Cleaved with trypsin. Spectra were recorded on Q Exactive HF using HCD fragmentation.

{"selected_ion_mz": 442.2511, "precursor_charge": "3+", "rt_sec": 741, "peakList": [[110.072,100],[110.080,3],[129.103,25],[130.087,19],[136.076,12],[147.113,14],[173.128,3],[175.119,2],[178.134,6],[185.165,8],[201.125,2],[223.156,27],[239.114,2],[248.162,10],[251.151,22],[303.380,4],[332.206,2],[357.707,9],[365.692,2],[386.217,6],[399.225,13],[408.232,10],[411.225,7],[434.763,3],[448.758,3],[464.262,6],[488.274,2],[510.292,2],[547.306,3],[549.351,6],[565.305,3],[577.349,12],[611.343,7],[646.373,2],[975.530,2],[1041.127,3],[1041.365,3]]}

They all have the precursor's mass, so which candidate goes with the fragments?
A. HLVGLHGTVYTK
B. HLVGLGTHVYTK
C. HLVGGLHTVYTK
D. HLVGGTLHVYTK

Selected: C, HLVGGLHTVYTK. Matched b and y ions by option: 10 for A, 9 for B, 12 for C and 10 for D.

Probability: 99%
Fragment annotation: 110.072 immonium H; 129.103 y1-H2O; 130.087 y1-NH3; 136.076 immonium Y; 147.113 y1; 173.128 int(TV-CO); 201.125 int(TV); 223.156 a2; 239.114 int(HT); 248.162 y2; 251.151 b2; 332.206 b3-H2O; 357.707 b7 2+; 399.225 b8-H2O 2+; 408.232 b8 2+; 411.225 y3; 448.758 b9-H2O 2+; 464.262 b5; 488.274 y9 2+; 510.292 y4; 549.351 a6; 577.349 b6; 611.343 y5; 975.530 y9